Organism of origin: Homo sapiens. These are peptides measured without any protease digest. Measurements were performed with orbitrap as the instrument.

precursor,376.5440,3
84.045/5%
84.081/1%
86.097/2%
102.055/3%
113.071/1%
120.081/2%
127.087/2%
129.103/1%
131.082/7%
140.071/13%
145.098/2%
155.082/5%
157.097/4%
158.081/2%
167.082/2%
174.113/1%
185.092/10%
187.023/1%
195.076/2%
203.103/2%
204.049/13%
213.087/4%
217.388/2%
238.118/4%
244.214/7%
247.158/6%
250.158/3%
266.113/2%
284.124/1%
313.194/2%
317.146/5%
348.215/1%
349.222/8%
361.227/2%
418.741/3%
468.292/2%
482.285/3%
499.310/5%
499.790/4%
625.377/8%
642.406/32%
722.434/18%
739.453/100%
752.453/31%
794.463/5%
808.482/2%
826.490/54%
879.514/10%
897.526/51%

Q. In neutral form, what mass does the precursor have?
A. By the relation M = (m/z − 1.00728) × 3, M is 1126.610 Da.

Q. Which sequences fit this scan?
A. ETASPPTRIR
Est. probability: 0.99

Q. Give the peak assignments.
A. imm E-H2O 84.045 | imm L/I 86.097 | a1 102.055 | int. SP-CO 157.097 | int. SP-H2O 167.082 | int. SP 185.092 | a2 203.103 | b2-H2O 213.087 | b3-H2O 284.124 | y5-NH3 2+ 313.194 | y6-H2O 2+ 361.227 | int. PTRI 468.292 | y9 2+ 499.790 | y5-NH3 625.377 | y5 642.406 | y6-NH3 722.434 | y6 739.453 | y7-H2O 808.482 | y7 826.490 | y8-H2O 879.514 | y8 897.526

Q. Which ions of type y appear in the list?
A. y5, y6, y7, y8 and y9.

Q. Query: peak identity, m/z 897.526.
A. Peak m/z 897.526 -> y8: the last 8 residues (ASPPTRIR), charge 1+.

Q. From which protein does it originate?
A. Dystroglycan 1 (DAG1, Q14118), residues 472 to 481.